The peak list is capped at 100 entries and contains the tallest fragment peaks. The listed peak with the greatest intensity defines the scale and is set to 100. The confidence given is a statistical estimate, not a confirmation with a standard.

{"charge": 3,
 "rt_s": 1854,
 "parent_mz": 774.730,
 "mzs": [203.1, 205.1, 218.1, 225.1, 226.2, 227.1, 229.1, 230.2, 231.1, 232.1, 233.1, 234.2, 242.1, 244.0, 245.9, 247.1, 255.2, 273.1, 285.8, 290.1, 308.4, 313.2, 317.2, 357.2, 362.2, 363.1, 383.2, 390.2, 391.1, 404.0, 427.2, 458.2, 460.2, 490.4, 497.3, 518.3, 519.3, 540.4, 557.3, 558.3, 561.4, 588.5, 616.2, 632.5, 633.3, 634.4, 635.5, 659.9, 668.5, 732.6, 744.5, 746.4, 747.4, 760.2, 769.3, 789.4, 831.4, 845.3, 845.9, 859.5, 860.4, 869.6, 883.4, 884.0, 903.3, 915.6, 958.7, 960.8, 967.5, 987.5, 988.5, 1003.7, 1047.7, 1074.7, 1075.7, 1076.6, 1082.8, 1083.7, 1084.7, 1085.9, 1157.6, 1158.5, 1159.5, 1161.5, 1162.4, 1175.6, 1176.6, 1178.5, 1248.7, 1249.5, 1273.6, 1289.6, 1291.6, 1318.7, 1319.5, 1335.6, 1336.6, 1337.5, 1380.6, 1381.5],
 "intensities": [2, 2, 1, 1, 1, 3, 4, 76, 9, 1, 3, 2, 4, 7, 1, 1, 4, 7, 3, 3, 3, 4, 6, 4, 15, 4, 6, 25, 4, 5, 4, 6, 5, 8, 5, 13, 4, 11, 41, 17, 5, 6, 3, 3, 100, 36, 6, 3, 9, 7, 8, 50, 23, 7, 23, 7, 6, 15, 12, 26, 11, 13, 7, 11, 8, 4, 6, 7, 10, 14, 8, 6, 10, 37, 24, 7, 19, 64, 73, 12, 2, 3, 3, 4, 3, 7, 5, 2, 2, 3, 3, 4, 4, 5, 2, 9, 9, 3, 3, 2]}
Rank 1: [+229.1629]-C[+57.0215]QDILQC[+57.0215]TC[+57.0215]K[+229.1629]PGLDR
Confidence: 0.99
Modified residues: a TMT 6/10/11-plex tag on the N-terminus, carbamidomethylation on C1, carbamidomethylation on C7, carbamidomethylation on C9 and a TMT 6/10/11-plex tag on K10
Calculated monoisotopic mass: 2321.1696 Da
Explained intensity: 48%
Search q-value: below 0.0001
Protein's organism: Mus musculus
Neutral mass: 2321.168 Da
Residues the ladder does not order: C9-K10, G12-L13, D14-R15
Matched peaks: y2 (290.1) | y4 (460.2) | y5 (557.3) | y8 (1175.6) | y8^2 (588.5) | y9 (1335.6) | y9^2 (668.5) | y10^2 (732.6) | y12^2 (845.3) | y13^2 (903.3) | b1 (390.2) | b2 (518.3) | b3 (633.3) | b4 (746.4) | b5 (859.5) | b6 (987.5) | b8 (1248.7) | y2-NH3 (273.1) | y5-NH3 (540.4) | y8-H2O (1157.6) | y9-NH3 (1318.7) | a1 (362.2) | b14^2 or y7 (1074.7) | b1 13C (391.1) | b2 13C (519.3) | y5 13C (558.3) | b3 13C (634.4) | b4 13C (747.4) | b5 13C (860.4) | b6 13C (988.5) | y8 13C (1176.6) | y9-NH3 13C (1319.5) | y9 13C (1336.6)

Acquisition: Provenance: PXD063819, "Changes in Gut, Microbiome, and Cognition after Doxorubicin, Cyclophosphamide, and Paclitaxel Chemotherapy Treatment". Organism(s): Mus musculus. Digest: trypsin. Data acquired on Orbitrap Eclipse. Fragments were measured at unit resolution, so match them within 0.5 m/z.